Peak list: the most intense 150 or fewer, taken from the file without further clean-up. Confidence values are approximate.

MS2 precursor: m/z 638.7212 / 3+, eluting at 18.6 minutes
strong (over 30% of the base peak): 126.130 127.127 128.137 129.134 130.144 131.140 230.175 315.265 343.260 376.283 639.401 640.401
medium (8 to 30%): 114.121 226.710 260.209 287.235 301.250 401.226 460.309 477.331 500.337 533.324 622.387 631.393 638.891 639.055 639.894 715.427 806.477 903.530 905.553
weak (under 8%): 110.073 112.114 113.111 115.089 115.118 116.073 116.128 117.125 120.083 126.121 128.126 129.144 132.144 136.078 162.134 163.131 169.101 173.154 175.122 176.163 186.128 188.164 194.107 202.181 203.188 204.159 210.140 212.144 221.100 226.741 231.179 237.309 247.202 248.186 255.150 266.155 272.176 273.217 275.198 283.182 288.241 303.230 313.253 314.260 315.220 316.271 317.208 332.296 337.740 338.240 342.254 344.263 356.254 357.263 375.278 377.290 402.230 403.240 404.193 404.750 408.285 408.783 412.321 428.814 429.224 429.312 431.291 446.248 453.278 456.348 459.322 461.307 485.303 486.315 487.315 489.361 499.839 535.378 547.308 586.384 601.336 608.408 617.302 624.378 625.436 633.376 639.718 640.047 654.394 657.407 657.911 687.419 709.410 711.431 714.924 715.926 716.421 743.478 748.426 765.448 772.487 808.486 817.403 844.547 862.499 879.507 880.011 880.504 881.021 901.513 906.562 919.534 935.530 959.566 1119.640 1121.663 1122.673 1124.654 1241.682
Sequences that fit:
1) [+229.1629]-SK[+229.1629]PINVTDDITPR (90%)
Modified residues: a TMT 6/10/11-plex tag on the N-terminus and a TMT 6/10/11-plex tag on K2; Molecular formula: C78[13C]8H146N20[15N]2O26; Explained intensity: 42%; Bond coverage: 7 of 12; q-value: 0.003; Observed mass: 1913.142 Da
Explained peaks: tag reporter (126.121); tag reporter (126.130); tag reporter (127.127); tag reporter (128.126); tag reporter (128.137); tag reporter (129.134); tag reporter (129.144); tag reporter (130.144); tag reporter (131.140); tag reporter isotope (132.144); y(1) (175.122); tag ion (230.175); tag ion isotope (231.179); y(2)-NH3 (255.150); y(2) (272.176); b(1) (317.208); b(2)++ (337.740); b(2)++ isotope (338.240); y(4) (486.315); b(5)++ (499.839); y(12)+++ (533.324); y(5) (601.336); b(8)++ (657.407); b(8)++ isotope (657.911); b(9)++ (714.924)

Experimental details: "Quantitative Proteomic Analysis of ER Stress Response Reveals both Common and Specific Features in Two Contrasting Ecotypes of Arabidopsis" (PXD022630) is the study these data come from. In terms of species, the sample is from Arabidopsis thaliana. The study compares the proteome response to endoplasmic reticulum stress, induced by tunicamycin, in seedlings of two Arabidopsis ecotypes (Col and Ler) differing in stress sensitivity, with a bzip28 bzip60 double mutant in the Col background as a further control. Untreated and treated seedlings were analysed in three biological replicates using TMT isobaric labelling, so each run holds a mix of conditions. Recorded for this sample: material: whole seedlings. The peptides come from proteins digested with trypsin. The peptide ions were fragmented by HCD; the mass spectrometer was Q Exactive.